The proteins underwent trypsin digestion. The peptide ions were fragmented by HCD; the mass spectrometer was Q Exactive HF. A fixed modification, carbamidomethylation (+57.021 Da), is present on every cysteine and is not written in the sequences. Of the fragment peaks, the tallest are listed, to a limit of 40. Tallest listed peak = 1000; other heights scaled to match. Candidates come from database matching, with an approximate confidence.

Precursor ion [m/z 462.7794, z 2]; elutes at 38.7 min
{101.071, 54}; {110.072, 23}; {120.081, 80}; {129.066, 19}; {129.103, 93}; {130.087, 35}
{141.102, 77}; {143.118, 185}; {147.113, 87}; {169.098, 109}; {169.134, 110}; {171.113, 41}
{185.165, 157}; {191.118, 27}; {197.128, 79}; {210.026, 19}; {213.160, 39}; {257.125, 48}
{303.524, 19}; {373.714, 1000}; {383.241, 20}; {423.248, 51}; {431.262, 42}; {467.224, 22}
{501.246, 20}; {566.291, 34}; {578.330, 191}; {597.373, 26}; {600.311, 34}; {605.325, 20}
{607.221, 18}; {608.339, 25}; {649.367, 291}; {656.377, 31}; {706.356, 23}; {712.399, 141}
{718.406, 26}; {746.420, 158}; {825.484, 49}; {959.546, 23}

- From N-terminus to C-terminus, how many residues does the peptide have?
  Residue count: 8.

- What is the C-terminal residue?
  That is lysine (K).

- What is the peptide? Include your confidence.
  VLDLTHVK
Match confidence: firm

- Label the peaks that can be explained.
  110.072 imm H
129.103 y1-H2O
130.087 y1-NH3
147.113 y1
185.165 a2
213.160 b2
383.241 y3
597.373 y5
712.399 y6
825.484 y7